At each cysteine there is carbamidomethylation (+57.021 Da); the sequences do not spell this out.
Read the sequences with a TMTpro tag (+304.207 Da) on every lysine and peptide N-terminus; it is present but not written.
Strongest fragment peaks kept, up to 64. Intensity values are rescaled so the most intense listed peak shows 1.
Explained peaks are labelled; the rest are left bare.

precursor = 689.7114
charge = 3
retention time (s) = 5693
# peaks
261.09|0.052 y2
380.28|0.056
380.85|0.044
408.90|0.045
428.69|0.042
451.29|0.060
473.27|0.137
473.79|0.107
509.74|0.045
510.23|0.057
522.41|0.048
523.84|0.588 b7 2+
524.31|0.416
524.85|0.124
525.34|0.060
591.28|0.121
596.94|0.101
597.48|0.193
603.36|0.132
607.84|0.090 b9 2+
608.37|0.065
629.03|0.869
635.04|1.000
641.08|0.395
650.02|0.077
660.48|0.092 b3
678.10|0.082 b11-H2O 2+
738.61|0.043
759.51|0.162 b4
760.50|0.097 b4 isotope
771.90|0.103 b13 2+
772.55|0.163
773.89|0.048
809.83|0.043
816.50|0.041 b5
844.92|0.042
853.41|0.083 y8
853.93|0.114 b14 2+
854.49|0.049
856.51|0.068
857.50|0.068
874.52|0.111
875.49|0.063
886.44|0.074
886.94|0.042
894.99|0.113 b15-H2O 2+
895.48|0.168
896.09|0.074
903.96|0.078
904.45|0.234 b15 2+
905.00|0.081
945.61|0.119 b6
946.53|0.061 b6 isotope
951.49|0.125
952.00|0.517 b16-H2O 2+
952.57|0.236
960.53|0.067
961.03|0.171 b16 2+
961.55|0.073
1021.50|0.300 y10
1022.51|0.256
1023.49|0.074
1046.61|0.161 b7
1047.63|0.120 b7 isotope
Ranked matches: {"LELVGETPAGTGIYTIE": "90%"}
Modified residues: only the fixed ones
Formula: C87[13C]7H152N18[15N]2O31
Calculated monoisotopic mass: 2066.1108 Da
Bond coverage: 10 of 16
Observed mass: 2066.112 Da

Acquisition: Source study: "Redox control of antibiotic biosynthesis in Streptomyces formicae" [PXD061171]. The biological material was derived from Streptomyces formicae. The sample: material: whole-cell biomass; medium: SFM agar; time: 5 days growth. Enzymatic digestion was performed using trypsin. The fragmentation method was CID, and the measurements were made on Orbitrap Eclipse. Fragment tolerance: 0.5 m/z.